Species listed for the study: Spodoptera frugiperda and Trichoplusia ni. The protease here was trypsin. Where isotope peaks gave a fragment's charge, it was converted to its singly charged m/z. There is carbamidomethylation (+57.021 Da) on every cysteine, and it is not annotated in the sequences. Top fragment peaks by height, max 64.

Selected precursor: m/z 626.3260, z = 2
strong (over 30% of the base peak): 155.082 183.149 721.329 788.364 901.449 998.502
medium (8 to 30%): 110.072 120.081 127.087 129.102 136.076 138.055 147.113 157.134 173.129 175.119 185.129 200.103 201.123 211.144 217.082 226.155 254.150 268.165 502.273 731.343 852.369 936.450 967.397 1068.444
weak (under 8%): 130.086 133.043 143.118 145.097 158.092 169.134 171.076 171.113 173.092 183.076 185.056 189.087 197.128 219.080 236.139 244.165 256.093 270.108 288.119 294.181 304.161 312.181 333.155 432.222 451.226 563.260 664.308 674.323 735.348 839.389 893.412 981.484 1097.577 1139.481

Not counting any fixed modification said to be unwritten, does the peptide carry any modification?
Negative.

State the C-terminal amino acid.
R, that is, arginine.

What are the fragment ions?
mz,ion
127.09,a2
143.12,int. LG-CO
155.08,b2
158.09,y1-NH3
169.13,int. PV-CO
171.11,int. LG
175.12,y1
183.15,int. PL-CO
197.13,int. PV
211.14,int. PL
226.16,a3
236.14,b3-H2O
254.15,b3
268.17,int. PLG
294.18,int. PVP
451.23,y11^2
502.27,y6
674.32,y8
731.34,y9
788.36,y10
901.45,y11
981.48,y12-NH3
998.50,y12
1097.58,y13

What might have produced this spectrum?
GPVPLGGGDGGGGVR
Match probability: 99%

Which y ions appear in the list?
y1, y6, y8, y9, y10, y11, y12 and y13.